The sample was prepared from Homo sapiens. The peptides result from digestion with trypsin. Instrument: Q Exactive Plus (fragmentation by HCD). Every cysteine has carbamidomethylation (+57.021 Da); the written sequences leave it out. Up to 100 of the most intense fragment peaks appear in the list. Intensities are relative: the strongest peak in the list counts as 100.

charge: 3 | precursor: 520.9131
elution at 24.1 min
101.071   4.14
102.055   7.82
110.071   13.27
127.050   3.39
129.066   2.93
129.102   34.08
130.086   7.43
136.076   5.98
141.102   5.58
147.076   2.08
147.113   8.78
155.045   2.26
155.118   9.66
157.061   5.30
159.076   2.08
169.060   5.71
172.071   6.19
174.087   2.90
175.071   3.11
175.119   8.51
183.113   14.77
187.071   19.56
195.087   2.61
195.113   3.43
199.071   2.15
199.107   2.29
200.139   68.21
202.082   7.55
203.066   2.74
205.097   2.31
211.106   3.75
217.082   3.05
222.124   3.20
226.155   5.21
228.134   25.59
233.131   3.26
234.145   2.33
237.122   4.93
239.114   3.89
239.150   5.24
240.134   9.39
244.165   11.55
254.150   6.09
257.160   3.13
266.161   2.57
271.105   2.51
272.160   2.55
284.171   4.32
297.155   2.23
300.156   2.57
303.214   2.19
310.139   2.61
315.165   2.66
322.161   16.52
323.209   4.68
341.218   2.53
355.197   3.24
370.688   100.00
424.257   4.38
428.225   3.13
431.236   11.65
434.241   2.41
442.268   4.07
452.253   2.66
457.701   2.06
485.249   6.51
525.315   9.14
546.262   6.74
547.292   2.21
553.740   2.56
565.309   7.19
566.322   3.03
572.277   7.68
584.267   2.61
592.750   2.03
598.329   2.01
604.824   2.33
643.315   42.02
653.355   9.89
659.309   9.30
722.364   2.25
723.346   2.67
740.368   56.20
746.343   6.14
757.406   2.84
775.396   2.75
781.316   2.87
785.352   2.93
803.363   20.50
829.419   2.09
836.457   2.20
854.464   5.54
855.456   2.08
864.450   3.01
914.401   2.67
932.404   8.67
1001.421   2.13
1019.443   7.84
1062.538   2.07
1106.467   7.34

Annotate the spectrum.
- 102.055: Imm-E
- 110.071: Imm-H
- 129.102: y1-H2O
- 130.086: y1-NH3
- 147.113: y1
- 200.139: a2
- 202.082: internal-GSG
- 211.106: b2-NH3
- 228.134: b2
- 266.161: y2-H2O
- 284.171: y2
- 297.155: internal-INS-H2O
- 315.165: internal-INS
- 323.209: b3-H2O
- 341.218: b3
- 428.225: y4
- 457.701: y10-H2O^2
- 485.249: y5
- 553.740: y12^2
- 572.277: y6
- 659.309: y7
- 746.343: y8
- 785.352: y9-H2O
- 803.363: y9
- 914.401: y10-H2O
- 932.404: y10
- 1001.421: y11-H2O
- 1019.443: y11
- 1106.467: y12

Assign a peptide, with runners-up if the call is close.
1. NIINSSEGSSSGSGHK 99%
Probable second peptide in the scan: EGIPPDQQR [z=2] - y1 175.119, b2 187.071, b3 300.156, y3 431.236, y4 546.262, y5 643.315, y6 740.368